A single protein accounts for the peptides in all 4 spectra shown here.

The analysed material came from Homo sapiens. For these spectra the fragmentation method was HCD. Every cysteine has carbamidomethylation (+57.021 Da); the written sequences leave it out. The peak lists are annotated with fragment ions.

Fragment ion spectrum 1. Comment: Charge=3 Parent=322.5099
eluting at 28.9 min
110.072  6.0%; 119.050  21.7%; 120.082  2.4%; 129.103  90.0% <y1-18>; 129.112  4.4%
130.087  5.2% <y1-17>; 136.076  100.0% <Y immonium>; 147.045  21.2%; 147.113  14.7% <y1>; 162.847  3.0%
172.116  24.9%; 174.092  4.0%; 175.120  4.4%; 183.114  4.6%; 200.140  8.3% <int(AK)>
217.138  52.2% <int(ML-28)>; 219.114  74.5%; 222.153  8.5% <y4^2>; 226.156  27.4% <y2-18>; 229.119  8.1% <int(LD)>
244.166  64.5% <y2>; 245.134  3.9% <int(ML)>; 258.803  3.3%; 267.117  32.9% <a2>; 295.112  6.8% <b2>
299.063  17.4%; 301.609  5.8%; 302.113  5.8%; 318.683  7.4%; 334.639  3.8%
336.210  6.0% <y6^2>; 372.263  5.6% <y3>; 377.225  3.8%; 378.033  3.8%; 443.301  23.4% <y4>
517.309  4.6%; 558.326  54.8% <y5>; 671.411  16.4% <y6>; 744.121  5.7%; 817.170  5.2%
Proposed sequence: YMLDAKPK 99%

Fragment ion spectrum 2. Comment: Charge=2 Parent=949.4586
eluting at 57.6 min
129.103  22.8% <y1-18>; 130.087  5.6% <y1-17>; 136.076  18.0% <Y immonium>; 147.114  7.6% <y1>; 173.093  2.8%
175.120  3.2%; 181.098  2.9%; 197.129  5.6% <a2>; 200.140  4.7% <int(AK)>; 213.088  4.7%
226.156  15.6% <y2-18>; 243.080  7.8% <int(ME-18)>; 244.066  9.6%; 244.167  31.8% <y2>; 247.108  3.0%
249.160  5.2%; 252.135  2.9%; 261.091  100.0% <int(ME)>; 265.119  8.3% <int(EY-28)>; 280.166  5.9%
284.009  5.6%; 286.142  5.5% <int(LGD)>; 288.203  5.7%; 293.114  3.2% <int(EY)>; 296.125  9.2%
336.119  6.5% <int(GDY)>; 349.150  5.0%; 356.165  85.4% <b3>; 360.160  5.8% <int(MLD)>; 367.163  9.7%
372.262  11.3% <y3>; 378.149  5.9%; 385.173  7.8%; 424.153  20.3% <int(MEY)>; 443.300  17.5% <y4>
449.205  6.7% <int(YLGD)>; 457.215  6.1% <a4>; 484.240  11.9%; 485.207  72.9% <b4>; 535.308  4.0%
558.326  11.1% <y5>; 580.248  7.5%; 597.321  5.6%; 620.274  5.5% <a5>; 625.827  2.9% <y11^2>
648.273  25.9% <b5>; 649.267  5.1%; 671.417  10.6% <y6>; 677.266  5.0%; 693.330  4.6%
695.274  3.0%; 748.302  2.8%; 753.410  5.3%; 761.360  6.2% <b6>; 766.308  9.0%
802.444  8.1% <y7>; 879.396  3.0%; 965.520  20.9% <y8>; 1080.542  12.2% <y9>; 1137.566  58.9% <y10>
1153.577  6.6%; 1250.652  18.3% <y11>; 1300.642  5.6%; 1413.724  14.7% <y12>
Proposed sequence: [-17.0265]-QLMEYLGDYMLDAKPK 99%

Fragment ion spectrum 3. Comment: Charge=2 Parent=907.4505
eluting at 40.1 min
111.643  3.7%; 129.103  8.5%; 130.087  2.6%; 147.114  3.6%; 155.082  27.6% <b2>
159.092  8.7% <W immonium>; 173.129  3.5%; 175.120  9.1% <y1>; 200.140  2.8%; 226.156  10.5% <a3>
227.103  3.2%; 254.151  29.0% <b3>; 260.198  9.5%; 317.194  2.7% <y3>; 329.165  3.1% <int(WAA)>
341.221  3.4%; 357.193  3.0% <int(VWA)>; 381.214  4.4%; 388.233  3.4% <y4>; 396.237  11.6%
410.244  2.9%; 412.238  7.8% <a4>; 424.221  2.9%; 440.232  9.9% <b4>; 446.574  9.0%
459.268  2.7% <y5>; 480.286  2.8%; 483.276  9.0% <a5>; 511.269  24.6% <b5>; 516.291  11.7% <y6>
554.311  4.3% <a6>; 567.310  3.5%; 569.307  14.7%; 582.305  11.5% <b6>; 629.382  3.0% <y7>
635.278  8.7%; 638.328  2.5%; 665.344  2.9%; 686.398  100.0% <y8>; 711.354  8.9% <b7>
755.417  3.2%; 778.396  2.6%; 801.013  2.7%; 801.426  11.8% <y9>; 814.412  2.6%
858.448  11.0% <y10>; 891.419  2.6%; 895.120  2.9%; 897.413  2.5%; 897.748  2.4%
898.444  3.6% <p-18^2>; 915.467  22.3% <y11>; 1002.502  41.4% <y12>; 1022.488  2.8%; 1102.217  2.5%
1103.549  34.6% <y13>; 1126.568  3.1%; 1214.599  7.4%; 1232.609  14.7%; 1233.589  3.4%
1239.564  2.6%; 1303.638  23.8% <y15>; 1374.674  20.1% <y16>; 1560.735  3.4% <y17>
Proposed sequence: PGVWAAETSGGN[+0.9840]GLGAAAAR 99%

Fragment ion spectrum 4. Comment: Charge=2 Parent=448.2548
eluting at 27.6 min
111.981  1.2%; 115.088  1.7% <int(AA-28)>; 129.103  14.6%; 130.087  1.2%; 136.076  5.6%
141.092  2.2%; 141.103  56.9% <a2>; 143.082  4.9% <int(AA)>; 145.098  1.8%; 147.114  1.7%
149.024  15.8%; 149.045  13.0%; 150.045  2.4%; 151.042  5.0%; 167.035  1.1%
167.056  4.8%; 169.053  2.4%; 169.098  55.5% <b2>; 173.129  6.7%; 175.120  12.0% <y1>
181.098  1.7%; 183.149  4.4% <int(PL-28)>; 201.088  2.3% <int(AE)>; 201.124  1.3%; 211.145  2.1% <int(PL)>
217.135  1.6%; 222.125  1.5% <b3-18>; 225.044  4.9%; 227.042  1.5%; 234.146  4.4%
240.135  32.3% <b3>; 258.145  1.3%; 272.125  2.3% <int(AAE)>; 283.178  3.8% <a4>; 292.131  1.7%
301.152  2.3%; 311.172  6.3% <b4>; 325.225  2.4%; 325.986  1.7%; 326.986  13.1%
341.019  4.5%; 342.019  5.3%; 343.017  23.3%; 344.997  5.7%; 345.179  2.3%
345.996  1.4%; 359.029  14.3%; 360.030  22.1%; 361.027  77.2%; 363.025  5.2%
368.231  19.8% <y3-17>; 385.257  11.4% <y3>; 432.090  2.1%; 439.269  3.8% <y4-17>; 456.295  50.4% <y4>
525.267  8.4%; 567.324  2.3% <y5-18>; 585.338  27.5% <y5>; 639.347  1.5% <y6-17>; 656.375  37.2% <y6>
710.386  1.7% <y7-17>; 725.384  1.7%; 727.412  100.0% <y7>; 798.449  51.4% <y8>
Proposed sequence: PAAAEAPLR 99%

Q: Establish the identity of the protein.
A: Ubiquitin carboxyl-terminal hydrolase MINDY-2 (MINDY2, Q8NBR6).

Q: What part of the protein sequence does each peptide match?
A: PGVWAAETSGGNGLGAAAAR (41-60), PAAAEAPLR (95-103), QLMEYLGDYMLDAKPK (294-309), YMLDAKPK (302-309).

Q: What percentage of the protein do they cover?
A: Together they cover 45 out of 621 residues (7%).